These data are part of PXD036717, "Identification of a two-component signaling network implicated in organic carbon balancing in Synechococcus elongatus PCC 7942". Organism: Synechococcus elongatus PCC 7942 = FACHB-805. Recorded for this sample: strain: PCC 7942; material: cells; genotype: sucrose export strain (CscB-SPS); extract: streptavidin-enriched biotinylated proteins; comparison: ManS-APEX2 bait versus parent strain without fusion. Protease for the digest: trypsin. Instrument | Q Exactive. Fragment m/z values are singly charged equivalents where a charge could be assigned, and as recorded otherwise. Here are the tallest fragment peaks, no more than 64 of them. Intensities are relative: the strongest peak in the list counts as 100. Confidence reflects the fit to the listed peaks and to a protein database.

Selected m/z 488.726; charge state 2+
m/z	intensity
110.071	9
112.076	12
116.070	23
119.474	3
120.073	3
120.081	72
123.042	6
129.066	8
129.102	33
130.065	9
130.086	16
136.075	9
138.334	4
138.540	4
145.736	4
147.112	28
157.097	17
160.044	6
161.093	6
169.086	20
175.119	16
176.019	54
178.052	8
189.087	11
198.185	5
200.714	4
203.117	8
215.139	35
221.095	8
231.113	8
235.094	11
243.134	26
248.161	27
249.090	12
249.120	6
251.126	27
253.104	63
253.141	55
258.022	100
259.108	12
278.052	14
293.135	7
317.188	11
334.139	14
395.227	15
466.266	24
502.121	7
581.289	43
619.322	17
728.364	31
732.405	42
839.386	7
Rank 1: M[Oxidation]TFDAFTK, 99%
Modified residues: oxidation on M1
Elemental formula: C44H65N9O14S
Calculated monoisotopic mass: 975.4372 Da
Bond coverage: 6 of 7
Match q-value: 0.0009
Measured neutral mass: 975.437 Da
Peak labels: immonium F at 120.081 | y(5) at 581.289 | y(1)-18 at 129.102 | y(6) at 728.364 | y(1) at 147.112 | y(2) at 248.161 | y(4) at 466.266 | y(1)-17 at 130.086 | y(3) at 395.227 | internal FDA at 334.139 | b(2) at 249.090 | a(2) at 221.095